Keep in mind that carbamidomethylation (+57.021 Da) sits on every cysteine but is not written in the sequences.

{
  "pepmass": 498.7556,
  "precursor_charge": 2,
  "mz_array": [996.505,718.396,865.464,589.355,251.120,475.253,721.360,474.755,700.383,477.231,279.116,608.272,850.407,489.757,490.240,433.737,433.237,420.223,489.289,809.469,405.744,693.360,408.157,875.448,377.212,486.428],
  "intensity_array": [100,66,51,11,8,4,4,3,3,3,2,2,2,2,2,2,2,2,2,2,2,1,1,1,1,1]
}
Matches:
1) MFEK[+72.0211]LEK 75%
2) something else 25%
Observed mass: 995.497 Da
Annotated peaks: 996.505 -> precursor, 718.396 -> y5, 865.464 -> y6, 589.355 -> y4, 251.120 -> a2, 721.360 -> b5, 700.383 -> y5-H2O, 477.231 -> internal-FEK[+72.0211], 279.116 -> b2, 608.272 -> b4, 850.407 -> b6, 489.757 -> precursor-H2O^2+, 490.240 -> precursor-NH3^2+, 433.737 -> y6^2+ M+1, 433.237 -> y6^2+, 693.360 -> a5, 408.157 -> b3

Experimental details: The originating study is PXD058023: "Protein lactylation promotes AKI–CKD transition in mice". The sample derives from Mus musculus. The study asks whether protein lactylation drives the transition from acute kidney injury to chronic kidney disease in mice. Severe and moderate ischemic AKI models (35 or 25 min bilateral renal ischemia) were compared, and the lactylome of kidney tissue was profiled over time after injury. Digestion protease: trypsin. The mass spectrometer used for acquisition was timsTOF Pro. Note that fragments of known charge are reported as if singly charged.